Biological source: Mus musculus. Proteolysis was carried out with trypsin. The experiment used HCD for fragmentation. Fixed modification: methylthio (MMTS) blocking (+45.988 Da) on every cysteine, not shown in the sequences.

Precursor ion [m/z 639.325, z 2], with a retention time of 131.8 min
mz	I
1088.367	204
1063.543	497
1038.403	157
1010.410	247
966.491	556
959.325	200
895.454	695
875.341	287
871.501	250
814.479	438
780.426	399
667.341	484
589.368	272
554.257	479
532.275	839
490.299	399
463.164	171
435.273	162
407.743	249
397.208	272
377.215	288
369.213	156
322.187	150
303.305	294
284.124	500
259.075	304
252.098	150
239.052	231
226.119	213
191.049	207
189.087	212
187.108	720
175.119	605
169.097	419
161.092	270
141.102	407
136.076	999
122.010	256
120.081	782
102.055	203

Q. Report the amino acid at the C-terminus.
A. Arginine [R].

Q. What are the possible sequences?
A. DVPADLLTYDR (0.99)

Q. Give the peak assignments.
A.
m/z 136.076: imm. Y
m/z 532.275: y9^2
m/z 187.108: a2
m/z 895.454: y7
m/z 175.119: y1
m/z 966.491: y8
m/z 284.124: internal PAD
m/z 1063.543: y9
m/z 667.341: y5
m/z 554.257: y4
m/z 169.097: internal PA
m/z 141.102: internal PA-28
m/z 780.426: y6
m/z 397.208: internal PADL

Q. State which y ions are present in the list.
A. y1, y4, y5, y6, y7, y8 and y9.

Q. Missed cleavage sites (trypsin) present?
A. None present.